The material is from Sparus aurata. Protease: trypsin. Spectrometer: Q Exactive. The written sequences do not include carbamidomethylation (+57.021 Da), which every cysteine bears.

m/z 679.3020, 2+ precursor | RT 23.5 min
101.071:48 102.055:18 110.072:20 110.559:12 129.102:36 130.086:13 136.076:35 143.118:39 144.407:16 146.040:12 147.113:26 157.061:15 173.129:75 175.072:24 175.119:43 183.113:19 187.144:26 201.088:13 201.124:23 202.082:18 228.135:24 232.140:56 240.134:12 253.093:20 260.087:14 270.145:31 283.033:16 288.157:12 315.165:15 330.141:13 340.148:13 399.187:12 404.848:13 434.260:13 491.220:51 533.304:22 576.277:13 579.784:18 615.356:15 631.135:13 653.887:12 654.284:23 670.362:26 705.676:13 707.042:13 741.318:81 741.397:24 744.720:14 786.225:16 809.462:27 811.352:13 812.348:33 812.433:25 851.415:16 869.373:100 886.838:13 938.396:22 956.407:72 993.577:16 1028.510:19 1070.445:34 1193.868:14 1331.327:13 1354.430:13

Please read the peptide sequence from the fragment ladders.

Precursor neutral mass is 1356.589 Da (m/z 679.3020, charge state 2+).

y series, C-terminal end first, starting from the mass of water plus a proton (19.018):
y1 175.119: +156.101 = R
y2 232.140: +57.021 = G
y(n) 491.220: +259.080 = a gap (could be C(+57.02) + V, or M + Q, in either order)
y(n) 654.284: +163.064 = Y
y(n) 741.318: +87.034 = S
y(n) 812.348: +71.030 = A
y(n) 869.373: +57.025 = G
y(n) 956.407: +87.034 = S
y(n) 1070.445: +114.038 = N
From the final y ion to the whole peptide (MH+): 287.15 = a gap (could be M + R, in either order)

b ladder from the N-terminus, baseline proton = 1.007:
b2 175.072: +174.065 = tentatively S + S
b3 288.157: +113.085 = L/I

Sequence with mass gaps: (174.065 Da)LNSGASY(259.080 Da)GR. Read L as L or I.

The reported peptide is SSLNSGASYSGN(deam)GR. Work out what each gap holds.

The gap of 174.065 is SS, calculated 174.064.
The gap of 259.080 is SGN(deam), calculated 259.080.
Total: 1356.591 Da calculated, 1356.589 Da from the precursor.

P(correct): 0.98
Ions assigned: 136.08 = Y immonium | 157.06 = b2-H2O | 173.13 = internal-SL-CO | 175.07 = b2 | 175.12 = y1 | 183.11 = internal-SL-H2O | 201.12 = internal-SL | 202.08 = internal-NS | 228.14 = internal-LN | 232.14 = y2 | 260.09 = internal-SGN(deam) | 270.15 = b3-H2O | 288.16 = b3 | 315.17 = internal-SLN | 330.14 = y3-NH3 | 491.22 = y5 | 654.28 = y6 | 741.32 = y7 | 812.35 = y8 | 869.37 = y9 | 938.40 = y10-H2O | 956.41 = y10 | 1070.45 = y11